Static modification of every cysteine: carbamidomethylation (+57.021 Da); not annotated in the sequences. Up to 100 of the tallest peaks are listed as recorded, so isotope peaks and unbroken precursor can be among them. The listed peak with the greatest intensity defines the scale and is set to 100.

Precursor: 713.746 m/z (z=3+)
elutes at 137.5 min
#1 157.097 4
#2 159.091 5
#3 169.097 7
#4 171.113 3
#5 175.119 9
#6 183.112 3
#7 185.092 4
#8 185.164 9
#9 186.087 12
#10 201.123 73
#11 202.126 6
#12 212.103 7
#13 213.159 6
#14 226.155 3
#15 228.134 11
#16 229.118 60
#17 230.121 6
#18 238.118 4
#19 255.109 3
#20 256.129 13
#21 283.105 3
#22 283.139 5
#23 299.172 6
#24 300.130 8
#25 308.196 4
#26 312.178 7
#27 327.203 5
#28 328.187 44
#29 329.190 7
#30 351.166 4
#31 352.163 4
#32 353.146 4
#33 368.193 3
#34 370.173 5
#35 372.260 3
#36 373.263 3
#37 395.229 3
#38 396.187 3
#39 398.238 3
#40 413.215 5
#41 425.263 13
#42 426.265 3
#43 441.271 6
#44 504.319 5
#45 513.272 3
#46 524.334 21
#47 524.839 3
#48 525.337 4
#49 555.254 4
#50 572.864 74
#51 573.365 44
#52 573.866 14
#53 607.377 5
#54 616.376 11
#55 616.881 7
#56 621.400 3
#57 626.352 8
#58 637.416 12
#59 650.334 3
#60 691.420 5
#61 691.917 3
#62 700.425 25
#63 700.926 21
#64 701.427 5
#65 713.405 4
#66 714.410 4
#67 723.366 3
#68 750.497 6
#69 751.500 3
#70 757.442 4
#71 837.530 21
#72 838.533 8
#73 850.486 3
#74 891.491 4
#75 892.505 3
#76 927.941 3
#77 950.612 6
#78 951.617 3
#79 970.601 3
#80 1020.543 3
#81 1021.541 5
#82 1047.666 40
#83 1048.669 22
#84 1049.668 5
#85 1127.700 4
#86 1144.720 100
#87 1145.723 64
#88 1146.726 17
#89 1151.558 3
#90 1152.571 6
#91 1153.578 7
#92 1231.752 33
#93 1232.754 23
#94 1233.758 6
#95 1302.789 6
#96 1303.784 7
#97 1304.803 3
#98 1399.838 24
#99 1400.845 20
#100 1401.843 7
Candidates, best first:
#1 DIVINANPASPPLSLLVLHR - 0.99
PTMs: none; Formula: C97H163N27O27; Calculated mass: 2138.2212 Da; Explained intensity: 91%; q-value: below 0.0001; Protein: Aminoacyl tRNA synthase complex-interacting multifunctional protein 2 (AIMP2, Q13155); Residues: 121-140; Order taken from the database: D1-I2, N5-A6
Fragment assignments: int. SP-28 = 157.097 | int. PA = 169.097 | y1 = 175.119 | int. SP = 185.092 | int. IV-28 = 185.164 | int. NA = 186.087 | a2 = 201.123 | a2 M+1 = 202.126 | int. NP = 212.103 | int. IV = 213.159 | int. IN = 228.134 | b2 = 229.118 | b2 M+1 = 230.121 | int. PAS-18 = 238.118 | int. PAS = 256.129 | int. ANP = 283.139 | int. INA = 299.172 | int. NAN = 300.130 | int. PPL = 308.196 | y2 = 312.178 | int. VIN = 327.203 | b3 = 328.187 | b3 M+1 = 329.190 | int. NPAS = 370.173 | int. SPPL = 395.229 | int. VINA = 398.238 | int. INAN = 413.215 | y3 = 425.263 | y3 M+1 = 426.265 | b4 = 441.271 | y4 = 524.334 | y4 M+1 = 525.337 | y10(2+) = 572.864 | y10(2+) M+1 = 573.365 | y10(2+) M+2 = 573.866 | y11-18(2+) = 607.377 | y11(2+) = 616.376 | y11(2+) M+1 = 616.881 | int. PPLSLL = 621.400 | b6 = 626.352 | y5 = 637.416 | y13-18(2+) = 691.420 | y13-18(2+) M+1 = 691.917 | y13(2+) = 700.425 | y13(2+) M+1 = 700.926 | y13(2+) M+2 = 701.427 | b7-17 = 723.366 | y6 = 750.497 | y6 M+1 = 751.500 | y14(2+) = 757.442 | y7 = 837.530 | y7 M+1 = 838.533 | y8 = 950.612 | y8 M+1 = 951.617 | y9 = 1047.666 | y9 M+1 = 1048.669 | y9 M+2 = 1049.668 | y10-17 = 1127.700 | y10 = 1144.720 | y10 M+1 = 1145.723 | y10 M+2 = 1146.726 | y11 = 1231.752 | y11 M+1 = 1232.754 | y11 M+2 = 1233.758 | y12 = 1302.789 | y12 M+1 = 1303.784 | y13 = 1399.838 | y13 M+1 = 1400.845 | y13 M+2 = 1401.843

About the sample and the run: Source organism: Homo sapiens. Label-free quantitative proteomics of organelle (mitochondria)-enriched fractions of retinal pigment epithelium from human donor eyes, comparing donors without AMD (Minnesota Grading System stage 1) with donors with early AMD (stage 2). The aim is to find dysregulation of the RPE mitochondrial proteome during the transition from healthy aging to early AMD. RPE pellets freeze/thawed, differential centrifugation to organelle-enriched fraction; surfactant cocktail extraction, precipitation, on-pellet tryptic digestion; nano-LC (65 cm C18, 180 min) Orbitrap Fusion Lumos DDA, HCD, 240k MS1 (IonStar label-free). Experimental condition: material: retinal pigment epithelium, organelle-enriched fraction; clinical group: early AMD (Minnesota Grading System stage 2). Proteolysis was carried out with trypsin. Acquired on Orbitrap Fusion Lumos.